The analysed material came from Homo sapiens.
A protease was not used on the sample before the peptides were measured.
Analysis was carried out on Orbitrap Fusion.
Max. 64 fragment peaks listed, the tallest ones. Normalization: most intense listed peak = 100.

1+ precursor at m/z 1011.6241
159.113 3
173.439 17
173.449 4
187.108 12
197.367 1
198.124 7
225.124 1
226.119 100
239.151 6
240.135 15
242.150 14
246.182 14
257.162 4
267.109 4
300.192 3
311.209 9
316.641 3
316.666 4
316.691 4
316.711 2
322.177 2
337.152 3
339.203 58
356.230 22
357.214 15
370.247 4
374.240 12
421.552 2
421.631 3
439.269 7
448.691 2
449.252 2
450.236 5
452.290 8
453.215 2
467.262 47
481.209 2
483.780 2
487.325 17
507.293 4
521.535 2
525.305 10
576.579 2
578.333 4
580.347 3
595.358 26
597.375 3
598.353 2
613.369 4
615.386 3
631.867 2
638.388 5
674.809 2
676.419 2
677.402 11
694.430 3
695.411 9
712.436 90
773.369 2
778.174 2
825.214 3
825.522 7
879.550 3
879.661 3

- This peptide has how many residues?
  Its length is 9 residues.

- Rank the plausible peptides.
  #1 SVIPQIQKV	confident, 99%

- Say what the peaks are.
  246.182 -> y(2), 374.240 -> y(3), 487.325 -> y(4), 615.386 -> y(5), 712.436 -> y(6), 825.522 -> y(7), 187.108 -> b(2), 300.192 -> b(3), 525.305 -> b(5), 638.388 -> b(6), 356.230 -> y(3)-18, 598.353 -> y(5)-17, 695.411 -> y(6)-17, 507.293 -> b(5)-18, 159.113 -> a(2), 339.203 -> internal IPQ, 370.247 -> internal IQK, 452.290 -> internal IPQI, 467.262 -> internal PQIQ, 595.358 -> internal PQIQK

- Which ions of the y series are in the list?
  y2, y3, y4, y5, y6 and y7.

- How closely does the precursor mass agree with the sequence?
  +4.3 ppm, based on a calculated m/z of 1011.6197.

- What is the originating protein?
  F-box only protein 4 (FBXO4, Q9UKT5), residues 274 to 282.